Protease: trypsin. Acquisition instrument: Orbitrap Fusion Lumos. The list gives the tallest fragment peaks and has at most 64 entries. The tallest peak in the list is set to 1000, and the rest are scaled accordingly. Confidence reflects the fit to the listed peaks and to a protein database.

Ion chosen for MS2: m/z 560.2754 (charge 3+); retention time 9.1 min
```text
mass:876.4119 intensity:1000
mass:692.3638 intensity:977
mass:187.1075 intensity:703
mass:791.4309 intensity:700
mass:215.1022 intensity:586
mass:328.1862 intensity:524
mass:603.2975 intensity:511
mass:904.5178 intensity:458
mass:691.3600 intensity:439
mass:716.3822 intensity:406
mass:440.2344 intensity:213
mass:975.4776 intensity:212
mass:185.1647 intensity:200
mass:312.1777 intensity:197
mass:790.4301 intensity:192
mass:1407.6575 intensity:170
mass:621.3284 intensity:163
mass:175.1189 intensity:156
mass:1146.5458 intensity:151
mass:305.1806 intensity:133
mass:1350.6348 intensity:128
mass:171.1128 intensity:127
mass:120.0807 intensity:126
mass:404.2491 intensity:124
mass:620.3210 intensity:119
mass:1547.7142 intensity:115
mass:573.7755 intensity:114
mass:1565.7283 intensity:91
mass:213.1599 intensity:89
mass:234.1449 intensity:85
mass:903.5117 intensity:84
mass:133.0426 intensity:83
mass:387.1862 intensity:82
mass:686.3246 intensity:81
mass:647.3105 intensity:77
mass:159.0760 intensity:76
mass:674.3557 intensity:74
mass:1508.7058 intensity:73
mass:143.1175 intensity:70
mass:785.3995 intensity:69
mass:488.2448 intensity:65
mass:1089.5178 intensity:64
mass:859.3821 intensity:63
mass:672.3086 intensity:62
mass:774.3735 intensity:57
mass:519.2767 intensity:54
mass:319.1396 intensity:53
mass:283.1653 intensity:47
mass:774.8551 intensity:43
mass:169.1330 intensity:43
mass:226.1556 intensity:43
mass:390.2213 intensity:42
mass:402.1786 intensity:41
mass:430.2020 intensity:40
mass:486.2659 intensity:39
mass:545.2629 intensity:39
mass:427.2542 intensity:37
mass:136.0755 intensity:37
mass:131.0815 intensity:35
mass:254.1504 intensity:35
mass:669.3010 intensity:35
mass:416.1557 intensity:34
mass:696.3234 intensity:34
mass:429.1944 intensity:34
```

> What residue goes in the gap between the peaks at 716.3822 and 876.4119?
With a residue mass of 160.0306, cysteine (C) with carbamidomethylation matches the gap of 160.0297.

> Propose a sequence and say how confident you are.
{"LGTGGFGNVC[Carbamidomethyl]LYQHR": "99%"}

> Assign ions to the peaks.
175.1189 is y1, 312.1777 is y2, 440.2344 is y3, 603.2975 is y4, 716.3822 is y5, 876.4119 is y6, 975.4776 is y7, 488.2448 is y7++, 1089.5178 is y8, 545.2629 is y8++, 1146.5458 is y9, 573.7755 is y9++, 647.3105 is y10++, 1350.6348 is y11, 1407.6575 is y12, 1508.7058 is y13, 1565.7283 is y14, 171.1128 is b2, 859.3821 is y6-NH3, 1547.7142 is y14-H2O, 774.8551 is y14-NH3++, 254.1504 is b3-H2O, 686.3246 is b8-H2O, 785.3995 is b9-H2O, 143.1175 is a2, 131.0815 is int(GT-CO), 159.0760 is int(GT), 319.1396 is int(FGN), 120.0807 is F immonium, 133.0426 is C(cam) immonium, 136.0755 is Y immonium
Probable second peptide in the scan: DVLVATDVASK, charge 2, m/z 559.31; its peaks: 215.1022 is b2, 234.1449 is y2, 305.1806 is y3, 328.1862 is b3, 404.2491 is y4, 427.2542 is b4, 519.2767 is y5, 620.3210 is y6, 691.3600 is y7, 790.4301 is y8, 903.5117 is y9